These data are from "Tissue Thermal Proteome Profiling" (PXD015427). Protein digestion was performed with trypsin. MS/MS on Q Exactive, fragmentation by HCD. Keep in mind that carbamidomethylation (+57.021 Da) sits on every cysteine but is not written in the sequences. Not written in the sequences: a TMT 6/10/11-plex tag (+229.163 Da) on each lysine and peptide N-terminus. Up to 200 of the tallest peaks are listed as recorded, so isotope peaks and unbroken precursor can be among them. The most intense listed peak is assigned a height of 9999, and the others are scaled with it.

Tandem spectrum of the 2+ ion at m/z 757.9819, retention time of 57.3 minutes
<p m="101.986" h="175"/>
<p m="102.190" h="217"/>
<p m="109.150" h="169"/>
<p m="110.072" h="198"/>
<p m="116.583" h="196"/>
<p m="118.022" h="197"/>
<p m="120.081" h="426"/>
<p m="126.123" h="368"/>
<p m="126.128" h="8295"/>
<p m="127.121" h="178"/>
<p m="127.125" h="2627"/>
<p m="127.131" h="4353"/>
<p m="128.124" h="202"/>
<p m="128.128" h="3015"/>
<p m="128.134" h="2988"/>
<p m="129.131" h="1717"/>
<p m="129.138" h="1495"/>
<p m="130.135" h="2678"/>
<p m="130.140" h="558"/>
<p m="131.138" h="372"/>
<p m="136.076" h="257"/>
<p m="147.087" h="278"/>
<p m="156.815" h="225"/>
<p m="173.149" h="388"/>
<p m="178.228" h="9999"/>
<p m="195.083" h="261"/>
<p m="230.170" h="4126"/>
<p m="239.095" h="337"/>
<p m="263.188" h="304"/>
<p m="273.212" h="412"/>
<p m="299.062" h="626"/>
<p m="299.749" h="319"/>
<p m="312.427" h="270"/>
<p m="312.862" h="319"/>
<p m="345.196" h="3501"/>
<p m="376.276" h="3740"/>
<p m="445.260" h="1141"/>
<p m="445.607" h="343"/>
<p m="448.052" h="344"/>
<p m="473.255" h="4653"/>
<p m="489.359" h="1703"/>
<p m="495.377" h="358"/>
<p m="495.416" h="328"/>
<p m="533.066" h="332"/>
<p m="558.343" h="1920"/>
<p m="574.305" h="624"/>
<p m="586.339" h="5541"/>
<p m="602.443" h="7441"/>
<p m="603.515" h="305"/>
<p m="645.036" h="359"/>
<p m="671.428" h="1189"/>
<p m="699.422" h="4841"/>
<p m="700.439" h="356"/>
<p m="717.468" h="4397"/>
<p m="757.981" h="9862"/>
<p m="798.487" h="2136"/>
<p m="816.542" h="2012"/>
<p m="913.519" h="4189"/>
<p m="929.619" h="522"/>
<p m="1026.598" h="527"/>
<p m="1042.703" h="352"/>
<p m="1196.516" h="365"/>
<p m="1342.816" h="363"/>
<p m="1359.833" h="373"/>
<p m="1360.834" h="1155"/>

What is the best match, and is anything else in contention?
1. DQLIVN[+0.9840]LLK (99%)

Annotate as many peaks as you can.
| m/z | ion |
|---|---|
| 126.12 | reporter ion |
| 126.13 | reporter ion |
| 127.12 | reporter ion |
| 127.13 | reporter ion |
| 127.13 | reporter ion |
| 128.12 | reporter ion |
| 128.13 | reporter ion |
| 128.13 | reporter ion |
| 129.13 | reporter ion |
| 129.14 | reporter ion |
| 130.14 | reporter ion |
| 130.14 | reporter ion |
| 131.14 | reporter ion |
| 230.17 | whole tag |
| 345.20 | b1 |
| 376.28 | y1 |
| 445.26 | a2 |
| 473.26 | b2 |
| 489.36 | y2 |
| 558.34 | a3 |
| 586.34 | b3 |
| 602.44 | y3 |
| 671.43 | a4 |
| 699.42 | b4 |
| 700.44 | y4-NH3 |
| 717.47 | y4 |
| 757.98 | prec(2+) |
| 798.49 | b5 |
| 816.54 | y5 |
| 913.52 | b6 |
| 929.62 | y6 |
| 1026.60 | b7 |
| 1042.70 | y7 |